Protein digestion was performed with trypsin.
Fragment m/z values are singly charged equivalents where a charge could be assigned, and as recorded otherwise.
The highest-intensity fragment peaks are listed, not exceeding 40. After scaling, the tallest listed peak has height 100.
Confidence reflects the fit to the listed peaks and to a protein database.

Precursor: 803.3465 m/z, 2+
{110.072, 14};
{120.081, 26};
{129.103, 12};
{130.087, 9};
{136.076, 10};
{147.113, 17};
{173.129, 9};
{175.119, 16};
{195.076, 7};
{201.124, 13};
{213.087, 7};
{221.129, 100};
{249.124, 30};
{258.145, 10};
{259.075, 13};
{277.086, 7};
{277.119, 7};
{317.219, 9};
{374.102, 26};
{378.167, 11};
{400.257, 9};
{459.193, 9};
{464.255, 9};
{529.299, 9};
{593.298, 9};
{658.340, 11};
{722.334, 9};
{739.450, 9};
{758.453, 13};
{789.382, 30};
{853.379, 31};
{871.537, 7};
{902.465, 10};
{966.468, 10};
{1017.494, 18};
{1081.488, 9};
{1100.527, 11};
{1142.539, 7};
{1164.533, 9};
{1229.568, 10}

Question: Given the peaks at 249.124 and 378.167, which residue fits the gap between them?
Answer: Gap of 129.043 observed, consistent with residue mass 129.043 for glutamate (E).

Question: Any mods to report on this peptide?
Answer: Yes, this peptide carries oxidation on M4 and oxidation on M10.

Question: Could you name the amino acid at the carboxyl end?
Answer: Residue: lysine (K).

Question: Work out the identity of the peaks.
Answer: 147.113 -> y1 +K, 317.219 -> y3 +GI, 464.255 -> y4 +M(ox), 593.298 -> y5 +E, 722.334 -> y6 +E, 853.379 -> y7 +M, 966.468 -> y8 +I, 1081.488 -> y9 +D, 249.124 -> b2 +TF, 378.167 -> b3 +E, 129.103 -> y1-H2O, 130.087 -> y1-NH3, 400.257 -> y4-CH4SO, 529.299 -> y5-CH4SO, 658.340 -> y6-CH4SO, 789.382 -> y7-CH4SO, 902.465 -> y8-CH4SO, 1017.494 -> y9-CH4SO, 1164.533 -> y10-CH4SO, 221.129 -> a2, 259.075 -> internal EM(ox)-H2O, 277.086 -> internal EM(ox), 277.119 -> internal FE, 120.081 -> immonium F

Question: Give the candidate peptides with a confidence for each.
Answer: TFEM(ox)DIMEEM(ox)GIK
Confidence: 0.99

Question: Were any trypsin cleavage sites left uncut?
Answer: No.

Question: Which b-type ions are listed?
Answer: b2 and b3.